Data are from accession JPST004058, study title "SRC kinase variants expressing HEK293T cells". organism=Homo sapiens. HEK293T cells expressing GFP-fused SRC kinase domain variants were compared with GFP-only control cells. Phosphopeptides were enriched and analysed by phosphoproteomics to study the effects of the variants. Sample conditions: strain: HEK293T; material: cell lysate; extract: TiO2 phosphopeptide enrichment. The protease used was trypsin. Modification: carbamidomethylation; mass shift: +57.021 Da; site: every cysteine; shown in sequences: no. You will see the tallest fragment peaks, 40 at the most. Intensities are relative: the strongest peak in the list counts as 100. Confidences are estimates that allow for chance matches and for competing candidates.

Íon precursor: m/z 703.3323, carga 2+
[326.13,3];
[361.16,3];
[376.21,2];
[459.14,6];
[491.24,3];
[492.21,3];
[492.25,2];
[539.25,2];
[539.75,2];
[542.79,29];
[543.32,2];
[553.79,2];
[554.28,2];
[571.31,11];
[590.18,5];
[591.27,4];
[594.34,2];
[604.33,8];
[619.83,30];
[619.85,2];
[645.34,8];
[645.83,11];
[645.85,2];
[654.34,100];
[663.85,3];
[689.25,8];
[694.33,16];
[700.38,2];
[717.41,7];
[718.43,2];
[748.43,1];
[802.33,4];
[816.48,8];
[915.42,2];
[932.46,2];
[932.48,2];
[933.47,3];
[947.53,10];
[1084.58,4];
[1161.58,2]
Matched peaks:
* 654.34 = precursor-H3PO4 2+
* 619.83 = y11 2+
* 542.79 = y9 2+
* 694.33 = precursor-H2O 2+
* 571.31 = y10 2+
* 947.53 = y8
* 816.48 = y7
* 689.25 = b6
* 604.33 = y5
* 717.41 = y6
* 459.14 = b4
* 590.18 = b5
* 591.27 = b6-H3PO4
* 802.33 = b7
* 1084.58 = y9
* 491.24 = y4
* 361.16 = b4-H3PO4
* 492.21 = b5-H3PO4
* 326.13 = internal-GHM
* 700.38 = y6-NH3
* 932.46 = b9-H3PO4
* 915.42 = b8
* 1161.58 = b11-H3PO4
Possible peptides:
#1 S[+79.9663]PGHMVILDQTK, 0.99
PTMs: phosphorylation on S1
Mass error: +2.0 ppm
Matched intensity: 85%
Bond coverage: 8 of 11
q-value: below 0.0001
Organism: Homo sapiens
Precursor neutral mass: 1404.650 Da
Stretches of unproven order: D9-K12